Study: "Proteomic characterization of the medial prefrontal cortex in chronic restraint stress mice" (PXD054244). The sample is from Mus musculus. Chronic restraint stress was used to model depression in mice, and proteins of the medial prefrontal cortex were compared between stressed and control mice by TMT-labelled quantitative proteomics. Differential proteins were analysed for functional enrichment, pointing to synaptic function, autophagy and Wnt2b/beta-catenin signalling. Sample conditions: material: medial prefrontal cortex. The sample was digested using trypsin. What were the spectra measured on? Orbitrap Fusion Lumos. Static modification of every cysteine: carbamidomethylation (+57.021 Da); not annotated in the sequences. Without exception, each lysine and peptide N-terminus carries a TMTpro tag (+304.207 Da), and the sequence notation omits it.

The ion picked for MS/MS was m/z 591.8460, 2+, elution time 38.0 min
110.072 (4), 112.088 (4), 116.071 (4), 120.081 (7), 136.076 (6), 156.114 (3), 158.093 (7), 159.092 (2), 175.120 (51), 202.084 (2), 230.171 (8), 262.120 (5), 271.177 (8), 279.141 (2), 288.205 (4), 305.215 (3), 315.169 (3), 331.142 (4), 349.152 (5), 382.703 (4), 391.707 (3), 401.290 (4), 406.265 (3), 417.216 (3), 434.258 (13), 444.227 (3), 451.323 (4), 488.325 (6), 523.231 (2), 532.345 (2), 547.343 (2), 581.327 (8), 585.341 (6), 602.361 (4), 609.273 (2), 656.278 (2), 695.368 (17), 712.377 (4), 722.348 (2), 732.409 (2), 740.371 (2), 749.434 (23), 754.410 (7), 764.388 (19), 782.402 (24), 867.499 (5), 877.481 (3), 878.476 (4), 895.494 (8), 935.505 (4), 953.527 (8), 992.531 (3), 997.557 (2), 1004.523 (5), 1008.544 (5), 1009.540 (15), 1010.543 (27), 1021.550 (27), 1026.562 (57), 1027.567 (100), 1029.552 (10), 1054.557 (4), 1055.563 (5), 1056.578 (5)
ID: EFNSLIR
Posterior probability: 0.99
PTMs: only the fixed ones | Monoisotopic mass: 1181.6729 Da | Error: +3.8 ppm | Intensity explained: 41% | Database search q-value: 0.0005 | Protein: Plasma membrane calcium-transporting ATPase 4 (Atp2b4, Q6Q477) | Species: Mus musculus
Fragment matches:
112.09 → immonium R-NH3
120.08 → immonium F
158.09 → y1-NH3
175.12 → y1
271.18 → y2-NH3
288.21 → y2
305.22 → whole tag
315.17 → internal NSL
331.14 → internal FNS-H2O
349.15 → internal FNS
401.29 → y3
406.27 → a1
434.26 → b1
488.33 → y4
581.33 → b2
585.34 → y5-NH3
602.36 → y5
695.37 → b3
732.41 → y6-NH3
749.43 → y6
754.41 → a4
764.39 → b4-H2O
782.40 → b4
867.50 → a5
877.48 → b5-H2O
895.49 → b5